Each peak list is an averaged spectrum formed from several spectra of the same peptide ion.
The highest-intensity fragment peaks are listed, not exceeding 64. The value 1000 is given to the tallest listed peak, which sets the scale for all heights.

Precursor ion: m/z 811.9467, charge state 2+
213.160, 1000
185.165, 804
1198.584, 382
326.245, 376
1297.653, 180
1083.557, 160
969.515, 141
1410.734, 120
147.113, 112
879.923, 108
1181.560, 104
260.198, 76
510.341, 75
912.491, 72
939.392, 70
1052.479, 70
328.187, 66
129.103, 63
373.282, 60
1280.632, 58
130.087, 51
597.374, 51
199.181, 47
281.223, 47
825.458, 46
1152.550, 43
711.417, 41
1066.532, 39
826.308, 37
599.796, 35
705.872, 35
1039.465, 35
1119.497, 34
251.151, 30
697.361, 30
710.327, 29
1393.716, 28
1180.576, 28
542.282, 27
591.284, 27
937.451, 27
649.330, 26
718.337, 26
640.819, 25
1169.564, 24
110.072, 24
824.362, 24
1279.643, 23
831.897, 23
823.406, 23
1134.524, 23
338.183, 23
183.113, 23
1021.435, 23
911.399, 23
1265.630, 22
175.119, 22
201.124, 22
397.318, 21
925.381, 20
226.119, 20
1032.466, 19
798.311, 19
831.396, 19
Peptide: VILVDNGSNNSHLIK
Confidence: 0.99
Mods: none
Formula: C70H119N21O23
Monoisotopic mass: 1621.8788 Da
Intensity explained: 80%
Annotation:
213.160, 1000 "b2"
185.165, 804 "a2"
1198.584, 382 "y11"
326.245, 376 "b3"
1297.653, 180 "y12"
1083.557, 160 "y10"
969.515, 141 "y9"
1410.734, 120 "y13"
147.113, 112 "y1"
879.923, 108 "none"
1181.560, 104 "y11-NH3"
260.198, 76 "y2"
510.341, 75 "y4"
912.491, 72 "none"
939.392, 70 "none"
1052.479, 70 "none"
328.187, 66 "internal LVD"
129.103, 63 "y1-H2O"
373.282, 60 "y3"
1280.632, 58 "y12-NH3"
130.087, 51 "y1-NH3"
597.374, 51 "y5"
199.181, 47 "none"
281.223, 47 "none"
825.458, 46 "y7"
1152.550, 43 "none"
711.417, 41 "none"
1066.532, 39 "y10-NH3"
826.308, 37 "none"
599.796, 35 "y11^2"
705.872, 35 "y13^2"
1039.465, 35 "none"
1119.497, 34 "none"
251.151, 30 "internal HL"
697.361, 30 "y13-NH3^2"
710.327, 29 "none"
1393.716, 28 "y13-NH3"
1180.576, 28 "y11-H2O"
542.282, 27 "y10^2"
591.284, 27 "y11-NH3^2"
937.451, 27 "none"
649.330, 26 "y12^2"
718.337, 26 "none"
640.819, 25 "y12-NH3^2"
1169.564, 24 "none"
110.072, 24 "Imm-H"
824.362, 24 "none"
1279.643, 23 "y12-H2O"
831.897, 23 "none"
823.406, 23 "none"
1134.524, 23 "none"
338.183, 23 "internal SHL"
183.113, 23 "none"
1021.435, 23 "none"
911.399, 23 "none"
1265.630, 22 "none"
175.119, 22 "none"
201.124, 22 "none"
397.318, 21 "none"
925.381, 20 "none"
226.119, 20 "none"
1032.466, 19 "none"
798.311, 19 "none"
831.396, 19 "none"

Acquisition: Species: Escherichia coli. Peptides were fragmented with HCD.